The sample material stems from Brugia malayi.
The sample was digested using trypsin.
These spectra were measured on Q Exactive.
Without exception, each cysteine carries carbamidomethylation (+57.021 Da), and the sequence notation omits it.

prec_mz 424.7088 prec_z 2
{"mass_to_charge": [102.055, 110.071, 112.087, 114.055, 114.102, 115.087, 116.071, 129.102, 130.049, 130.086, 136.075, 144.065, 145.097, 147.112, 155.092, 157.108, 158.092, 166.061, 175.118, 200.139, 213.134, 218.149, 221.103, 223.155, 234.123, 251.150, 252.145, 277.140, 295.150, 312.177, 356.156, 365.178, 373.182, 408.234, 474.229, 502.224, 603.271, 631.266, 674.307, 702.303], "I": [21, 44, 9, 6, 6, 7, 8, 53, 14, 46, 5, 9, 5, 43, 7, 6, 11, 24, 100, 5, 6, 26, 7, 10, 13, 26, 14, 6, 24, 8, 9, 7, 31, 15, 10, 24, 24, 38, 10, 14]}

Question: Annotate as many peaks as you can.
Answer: 147.112 (y1 +K), 218.149 (y2 +A), 373.182 (b3 +RTD), 502.224 (b4 +E), 631.266 (b5 +E), 702.303 (b6 +A), 129.102 (y1-H2O), 130.086 (y1-NH3), 200.139 (y2-H2O), 356.156 (b3-NH3), 474.229 (a4), 603.271 (a5), 674.307 (a6), 102.055 (imm. E), 112.087 (imm. R-NH3)

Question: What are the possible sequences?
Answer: RTDEEAK
Estimated confidence: 95%

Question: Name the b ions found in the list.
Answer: b3, b4, b5 and b6.

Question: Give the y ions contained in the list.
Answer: y1 and y2.

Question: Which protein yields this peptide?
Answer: BMA-UNC-44, isoform c (bma-unc-44, A0A0J9XLN9), residues 1839 to 1845.

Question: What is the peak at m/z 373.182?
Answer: What appears at m/z 373.182 is b3, namely the first 3 residues (RTD), charge 1+.